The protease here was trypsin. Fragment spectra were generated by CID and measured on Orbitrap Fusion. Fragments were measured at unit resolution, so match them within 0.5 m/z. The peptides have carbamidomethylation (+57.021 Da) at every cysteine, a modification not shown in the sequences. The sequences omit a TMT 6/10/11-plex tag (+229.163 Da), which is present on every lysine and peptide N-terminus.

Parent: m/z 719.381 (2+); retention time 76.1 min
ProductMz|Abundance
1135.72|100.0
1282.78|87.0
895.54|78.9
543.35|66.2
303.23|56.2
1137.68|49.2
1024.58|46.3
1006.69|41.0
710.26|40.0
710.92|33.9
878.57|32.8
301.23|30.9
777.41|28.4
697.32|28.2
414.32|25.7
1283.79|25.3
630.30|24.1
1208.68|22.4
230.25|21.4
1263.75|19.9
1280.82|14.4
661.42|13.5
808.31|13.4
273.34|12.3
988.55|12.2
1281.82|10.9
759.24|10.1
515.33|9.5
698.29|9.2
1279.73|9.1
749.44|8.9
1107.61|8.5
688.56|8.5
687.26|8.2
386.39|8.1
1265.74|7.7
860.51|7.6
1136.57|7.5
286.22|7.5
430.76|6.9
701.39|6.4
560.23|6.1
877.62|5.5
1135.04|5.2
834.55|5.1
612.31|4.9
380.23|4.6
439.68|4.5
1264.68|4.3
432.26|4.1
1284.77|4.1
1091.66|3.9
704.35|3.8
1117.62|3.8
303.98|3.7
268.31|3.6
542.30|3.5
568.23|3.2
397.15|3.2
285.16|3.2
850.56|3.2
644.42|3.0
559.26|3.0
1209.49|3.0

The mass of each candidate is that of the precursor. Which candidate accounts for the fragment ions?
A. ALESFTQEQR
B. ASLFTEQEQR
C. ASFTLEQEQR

A

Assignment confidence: 99%
Fragment annotation: 273.34 is a1, 285.16 is y2-H2O, 286.22 is y2-NH3, 301.23 is b1, 303.23 is y2, 386.39 is a2, 414.32 is b2 or y3-H2O, 432.26 is y3, 515.33 is a3, 542.30 is y4-H2O, 543.35 is b3, 612.31 is b4-H2O, 630.30 is b4, 644.42 is y5-NH3, 661.42 is y5, 710.26 is parent-H2O^2+, 777.41 is b5, 850.56 is a6, 860.51 is b6-H2O, 877.62 is y7-H2O, 878.57 is b6, 895.54 is y7, 988.55 is b7-H2O, 1006.69 is b7, 1024.58 is y8, 1117.62 is b8-H2O, 1135.72 is b8, 1136.57 is b8 isotope, 1137.68 is y9, 1263.75 is b9, 1264.68 is b9 isotope